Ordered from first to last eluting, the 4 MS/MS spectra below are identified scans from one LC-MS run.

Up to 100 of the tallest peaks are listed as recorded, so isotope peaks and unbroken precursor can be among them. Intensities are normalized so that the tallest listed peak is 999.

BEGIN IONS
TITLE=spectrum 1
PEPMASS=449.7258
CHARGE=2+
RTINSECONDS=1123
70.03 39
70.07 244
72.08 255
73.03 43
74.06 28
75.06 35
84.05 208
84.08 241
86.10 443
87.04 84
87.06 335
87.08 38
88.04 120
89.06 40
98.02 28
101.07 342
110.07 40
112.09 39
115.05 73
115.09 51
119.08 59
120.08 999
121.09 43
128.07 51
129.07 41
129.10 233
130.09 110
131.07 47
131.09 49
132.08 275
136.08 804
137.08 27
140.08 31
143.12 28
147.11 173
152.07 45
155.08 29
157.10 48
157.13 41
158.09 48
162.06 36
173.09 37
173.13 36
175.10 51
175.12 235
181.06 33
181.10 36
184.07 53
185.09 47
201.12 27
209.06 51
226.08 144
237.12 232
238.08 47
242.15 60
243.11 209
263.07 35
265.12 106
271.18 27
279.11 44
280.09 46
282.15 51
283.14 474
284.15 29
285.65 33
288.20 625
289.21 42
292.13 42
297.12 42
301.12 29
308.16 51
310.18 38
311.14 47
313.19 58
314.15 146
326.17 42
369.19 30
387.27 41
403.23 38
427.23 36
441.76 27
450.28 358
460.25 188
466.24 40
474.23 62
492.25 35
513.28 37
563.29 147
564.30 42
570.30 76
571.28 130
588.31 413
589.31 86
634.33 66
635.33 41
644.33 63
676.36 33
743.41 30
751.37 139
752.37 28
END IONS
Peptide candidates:
1. FYQGDLR (0.99)
Fragment annotation:
- 175.12: y1
- 288.20: y2
- 403.23: y3
- 460.25: y4
- 588.31: y5
- 751.37: y6
- 311.14: b2
- 158.09: y1-NH3
- 271.18: y2-NH3
- 570.30: y5-H2O
- 571.28: y5-NH3
- 285.65: y5-H2O²⁺
- 283.14: a2
- 292.13: internal-YQ
- 301.12: internal-QGD
- 84.05: imm Q-NH3
- 86.10: imm L/I
- 88.04: imm D
- 101.07: imm Q
- 112.09: imm R-NH3
- 120.08: imm F
- 136.08: imm Y
- 121.09: imm F isotope
- 137.08: imm Y isotope
- 284.15: a2 isotope
- 289.21: y2 isotope
- 589.31: y5 isotope
- 752.37: y6 isotope

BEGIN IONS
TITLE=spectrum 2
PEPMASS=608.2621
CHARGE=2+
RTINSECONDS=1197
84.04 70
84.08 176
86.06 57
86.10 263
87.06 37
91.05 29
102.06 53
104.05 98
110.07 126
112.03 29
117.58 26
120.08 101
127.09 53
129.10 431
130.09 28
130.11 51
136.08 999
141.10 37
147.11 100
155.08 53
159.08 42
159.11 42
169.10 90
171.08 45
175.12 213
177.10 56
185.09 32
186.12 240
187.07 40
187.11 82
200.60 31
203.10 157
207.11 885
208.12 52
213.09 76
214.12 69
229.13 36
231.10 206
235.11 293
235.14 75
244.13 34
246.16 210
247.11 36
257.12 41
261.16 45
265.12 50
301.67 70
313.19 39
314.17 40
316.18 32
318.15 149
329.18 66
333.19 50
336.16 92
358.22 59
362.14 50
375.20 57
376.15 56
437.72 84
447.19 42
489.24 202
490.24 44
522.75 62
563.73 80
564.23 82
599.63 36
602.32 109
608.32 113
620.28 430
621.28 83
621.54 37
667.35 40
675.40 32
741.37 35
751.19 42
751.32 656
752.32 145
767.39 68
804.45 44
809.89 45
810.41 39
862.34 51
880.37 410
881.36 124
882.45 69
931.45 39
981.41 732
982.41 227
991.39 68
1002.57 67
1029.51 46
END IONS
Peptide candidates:
1. AYTEMMNEAR (0.99)
Fragment annotation:
- 175.12: y1
- 246.16: y2
- 375.20: y3
- 489.24: y4
- 620.28: y5
- 751.32: y6
- 880.37: y7
- 981.41: y8
- 235.11: b2
- 336.16: b3
- 229.13: y2-NH3
- 563.73: y9-H2O²⁺
- 564.23: y9-NH3²⁺
- 318.15: b3-H2O
- 447.19: b4-H2O
- 207.11: a2
- 203.10: internal-TE-CO
- 213.09: internal-TE-H2O
- 231.10: internal-TE
- 247.11: internal-YT-H2O
- 265.12: internal-YT
- 362.14: internal-TEM
- 84.04: imm E-H2O
- 87.06: imm N
- 102.06: imm E
- 104.05: imm M
- 136.08: imm Y
- 208.12: a2 isotope
- 490.24: y4 isotope
- 752.32: y6 isotope
- 982.41: y8 isotope

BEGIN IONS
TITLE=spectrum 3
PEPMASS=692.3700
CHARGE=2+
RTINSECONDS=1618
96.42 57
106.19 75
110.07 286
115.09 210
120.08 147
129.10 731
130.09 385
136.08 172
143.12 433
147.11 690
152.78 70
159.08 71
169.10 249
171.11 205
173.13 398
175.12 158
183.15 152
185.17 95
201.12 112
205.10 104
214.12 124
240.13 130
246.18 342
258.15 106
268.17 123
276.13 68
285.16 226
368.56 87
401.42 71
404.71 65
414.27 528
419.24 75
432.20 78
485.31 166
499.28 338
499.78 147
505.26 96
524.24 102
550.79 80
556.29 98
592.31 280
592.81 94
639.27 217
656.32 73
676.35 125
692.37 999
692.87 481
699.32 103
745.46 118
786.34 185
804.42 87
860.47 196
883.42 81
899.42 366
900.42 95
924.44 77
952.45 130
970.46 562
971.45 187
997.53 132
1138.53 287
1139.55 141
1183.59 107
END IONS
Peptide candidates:
1. SLGEHDFIAPAVK (0.99)
Fragment annotation:
- 147.11: y1
- 246.18: y2
- 414.27: y4
- 485.31: y5
- 745.46: y7
- 860.47: y8
- 997.53: y9
- 499.28: y9²⁺
- 1183.59: y11
- 592.31: y11²⁺
- 201.12: b2
- 258.15: b3
- 524.24: b5
- 639.27: b6
- 786.34: b7
- 899.42: b8
- 970.46: b9
- 1138.53: b11
- 129.10: y1-H2O
- 130.09: y1-NH3
- 240.13: b3-H2O
- 952.45: b9-H2O
- 173.13: a2
- 692.37: precursor²⁺
- 143.12: internal-LG-CO
- 169.10: internal-AP
- 171.11: internal-LG
- 268.17: internal-PAV
- 110.07: imm H
- 120.08: imm F
- 499.78: y9²⁺ isotope
- 592.81: y11²⁺ isotope
- 692.87: precursor²⁺ isotope
- 900.42: b8 isotope

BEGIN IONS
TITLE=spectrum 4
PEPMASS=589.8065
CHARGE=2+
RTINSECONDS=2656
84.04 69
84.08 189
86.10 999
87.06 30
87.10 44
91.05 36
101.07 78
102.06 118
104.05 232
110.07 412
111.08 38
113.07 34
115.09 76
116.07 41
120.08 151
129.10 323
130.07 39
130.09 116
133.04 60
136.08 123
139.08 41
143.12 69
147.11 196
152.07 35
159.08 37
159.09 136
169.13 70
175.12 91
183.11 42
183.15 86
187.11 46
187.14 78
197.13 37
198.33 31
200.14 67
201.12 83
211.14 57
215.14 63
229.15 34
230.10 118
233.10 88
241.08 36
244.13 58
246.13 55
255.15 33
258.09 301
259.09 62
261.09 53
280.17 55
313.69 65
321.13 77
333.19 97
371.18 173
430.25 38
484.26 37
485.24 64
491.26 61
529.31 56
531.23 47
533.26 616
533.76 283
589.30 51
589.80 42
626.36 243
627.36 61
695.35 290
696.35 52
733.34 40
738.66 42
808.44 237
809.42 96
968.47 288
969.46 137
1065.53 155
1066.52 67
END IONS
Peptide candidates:
1. IPC(cam)IGFGTWK (0.99)
Fragment annotation:
- 147.11: y1
- 333.19: y2
- 491.26: y4
- 695.35: y6
- 808.44: y7
- 968.47: y8
- 1065.53: y9
- 533.26: y9²⁺
- 211.14: b2
- 371.18: b3
- 484.26: b4
- 129.10: y1-H2O
- 130.09: y1-NH3
- 183.15: a2
- 230.10: internal-PC(cam)-CO
- 258.09: internal-PC(cam)
- 84.08: imm K-NH3
- 86.10: imm L/I
- 120.08: imm F
- 133.04: imm C(cam)
- 159.09: imm W
- 87.10: imm L/I isotope
- 259.09: internal-PC(cam) isotope
- 533.76: y9²⁺ isotope
- 696.35: y6 isotope

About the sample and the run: Species in the dataset: Anaerostipes caccae and Pseudoramibacter alactolyticus. The sample: material: cells; time: mid-exponential phase. enzyme=trypsin. Tandem mass spectra were obtained on Q Exactive by means of HCD fragmentation.